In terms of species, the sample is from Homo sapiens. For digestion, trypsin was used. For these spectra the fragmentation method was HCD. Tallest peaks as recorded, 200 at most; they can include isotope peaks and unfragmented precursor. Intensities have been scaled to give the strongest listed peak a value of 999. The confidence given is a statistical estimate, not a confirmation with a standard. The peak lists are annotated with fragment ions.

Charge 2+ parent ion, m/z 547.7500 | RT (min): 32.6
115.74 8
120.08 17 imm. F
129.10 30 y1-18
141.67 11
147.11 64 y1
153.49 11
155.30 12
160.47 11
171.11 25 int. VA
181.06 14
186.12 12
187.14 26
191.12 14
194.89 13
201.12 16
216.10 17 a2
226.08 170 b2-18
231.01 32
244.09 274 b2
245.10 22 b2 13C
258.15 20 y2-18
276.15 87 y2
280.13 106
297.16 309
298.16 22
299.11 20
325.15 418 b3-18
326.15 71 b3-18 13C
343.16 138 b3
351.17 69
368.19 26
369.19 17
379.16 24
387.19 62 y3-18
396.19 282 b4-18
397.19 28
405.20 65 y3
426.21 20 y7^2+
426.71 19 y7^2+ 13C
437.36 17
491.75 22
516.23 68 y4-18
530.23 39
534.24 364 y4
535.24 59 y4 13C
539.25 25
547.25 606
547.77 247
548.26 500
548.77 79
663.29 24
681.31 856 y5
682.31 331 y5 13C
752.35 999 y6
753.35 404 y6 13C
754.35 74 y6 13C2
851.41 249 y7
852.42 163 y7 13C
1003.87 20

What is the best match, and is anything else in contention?
ENVAFEQ(deam)EK - 0.90

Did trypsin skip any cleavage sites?
There are none.